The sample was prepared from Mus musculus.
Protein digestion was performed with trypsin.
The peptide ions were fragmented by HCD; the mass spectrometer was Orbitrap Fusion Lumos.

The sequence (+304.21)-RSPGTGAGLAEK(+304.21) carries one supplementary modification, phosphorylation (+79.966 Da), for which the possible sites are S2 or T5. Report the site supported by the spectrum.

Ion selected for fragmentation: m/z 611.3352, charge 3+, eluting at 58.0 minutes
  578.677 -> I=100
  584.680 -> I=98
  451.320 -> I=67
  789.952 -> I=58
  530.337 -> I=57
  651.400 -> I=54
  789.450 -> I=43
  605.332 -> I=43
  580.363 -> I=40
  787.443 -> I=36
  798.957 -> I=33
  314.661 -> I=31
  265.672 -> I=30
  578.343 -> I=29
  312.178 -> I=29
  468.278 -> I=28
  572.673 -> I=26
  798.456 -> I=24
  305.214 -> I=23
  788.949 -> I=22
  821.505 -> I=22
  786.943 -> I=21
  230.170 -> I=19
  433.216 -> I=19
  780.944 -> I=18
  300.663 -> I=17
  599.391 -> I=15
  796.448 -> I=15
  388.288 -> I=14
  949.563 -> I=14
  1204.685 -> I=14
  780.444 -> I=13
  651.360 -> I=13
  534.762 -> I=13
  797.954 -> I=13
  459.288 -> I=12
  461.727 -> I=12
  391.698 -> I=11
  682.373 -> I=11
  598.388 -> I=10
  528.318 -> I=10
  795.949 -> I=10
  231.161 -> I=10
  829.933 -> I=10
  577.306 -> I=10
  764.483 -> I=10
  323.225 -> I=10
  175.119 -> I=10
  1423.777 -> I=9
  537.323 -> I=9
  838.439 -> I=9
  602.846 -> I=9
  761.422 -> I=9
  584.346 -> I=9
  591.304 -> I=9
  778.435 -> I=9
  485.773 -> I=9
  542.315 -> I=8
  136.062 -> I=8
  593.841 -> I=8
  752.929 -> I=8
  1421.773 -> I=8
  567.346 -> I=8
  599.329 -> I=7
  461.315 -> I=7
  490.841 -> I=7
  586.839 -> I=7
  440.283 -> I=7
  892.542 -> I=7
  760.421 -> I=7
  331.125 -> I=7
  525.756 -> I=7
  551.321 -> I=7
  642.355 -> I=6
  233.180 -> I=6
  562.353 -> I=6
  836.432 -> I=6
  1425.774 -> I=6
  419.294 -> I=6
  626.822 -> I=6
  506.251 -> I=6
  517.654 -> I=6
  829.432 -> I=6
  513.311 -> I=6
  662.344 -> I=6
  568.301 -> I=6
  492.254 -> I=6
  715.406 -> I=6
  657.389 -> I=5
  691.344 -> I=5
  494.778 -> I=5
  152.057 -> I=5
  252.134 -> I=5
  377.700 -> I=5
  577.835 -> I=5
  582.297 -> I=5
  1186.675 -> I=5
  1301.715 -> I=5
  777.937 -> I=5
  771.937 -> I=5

The modification resides on S2; written in full, (+304.21)-RS(+79.97)PGTGAGLAEK(+304.21). Looking at b(2)^2 at 314.661, b(4)^2 at 391.698 and y(10) at 1204.685, the match is with S2, not with T5.

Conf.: confident, 99%
Fragment ions: 231.161 [b(1)^2]; 265.672 [b(2)-H3PO4^2]; 305.214 [intact tag]; 314.661 [b(2)^2]; 391.698 [b(4)^2]; 433.216 [b(5)-H2O^2]; 451.320 [y(1)]; 461.315 [b(1)]; 461.727 [b(6)-H2O^2]; 485.773 [b(8)-H3PO4^2]; 506.251 [b(7)^2]; 525.756 [b(8)-H2O^2]; 530.337 [b(2)-H3PO4]; 534.762 [b(8)^2]; 542.315 [b(9)-H3PO4^2]; 562.353 [y(2)-H2O]; 577.835 [b(10)-H3PO4^2]; 578.677 [precursor-H3PO4^3]; 580.363 [y(2)]; 582.297 [b(9)-H2O^2]; 591.304 [b(9)^2]; 593.841 [y(10)-H2O^2]; 602.846 [y(10)^2]; 605.332 [precursor-H2O^3]; 626.822 [b(10)^2]; 642.355 [b(11)-H3PO4^2]; 651.400 [y(3)]; 691.344 [b(11)^2]; 764.483 [y(4)]; 821.505 [y(5)]; 892.542 [y(6)]; 949.563 [y(7)]; 1186.675 [y(10)-H2O]; 1204.685 [y(10)]